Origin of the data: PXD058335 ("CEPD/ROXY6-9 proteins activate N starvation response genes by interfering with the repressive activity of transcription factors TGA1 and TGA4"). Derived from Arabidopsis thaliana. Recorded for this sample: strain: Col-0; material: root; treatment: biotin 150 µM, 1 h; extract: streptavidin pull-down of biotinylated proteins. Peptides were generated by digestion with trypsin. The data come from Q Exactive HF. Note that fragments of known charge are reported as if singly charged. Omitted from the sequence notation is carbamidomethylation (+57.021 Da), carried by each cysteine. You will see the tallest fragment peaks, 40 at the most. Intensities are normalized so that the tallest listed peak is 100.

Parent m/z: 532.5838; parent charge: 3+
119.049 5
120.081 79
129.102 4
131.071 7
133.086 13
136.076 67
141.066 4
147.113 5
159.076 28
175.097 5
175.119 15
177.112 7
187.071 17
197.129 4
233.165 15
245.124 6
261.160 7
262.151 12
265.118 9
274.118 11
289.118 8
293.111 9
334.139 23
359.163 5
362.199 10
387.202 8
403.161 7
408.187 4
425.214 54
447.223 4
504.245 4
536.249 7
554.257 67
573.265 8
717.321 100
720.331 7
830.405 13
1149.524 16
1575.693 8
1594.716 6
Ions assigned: 175.119: y1 +R, 262.151: y2 +S, 425.214: y3 +Y, 554.257: y4 +E, 717.321: y5 +Y, 359.163: y5²⁺, 830.405: y6 +L, 1149.524: y9 +GS[Formyl]F, 187.071: b2 +DA, 334.139: b3 +F, 447.223: b4 +L, 504.245: b5 +G, 245.124: y2-NH3, 408.187: y3-NH3, 536.249: y4-H2O, 159.076: a2, 233.165: internal FL-CO, 261.160: internal FL, 265.118: internal YE-CO, 293.111: internal YE, 120.081: Imm-F, 136.076: Imm-Y
Assignment: DAFLGS[Formyl]FLYEYSR, 70% / anything else, 30%
Measured neutral mass: 1594.730 Da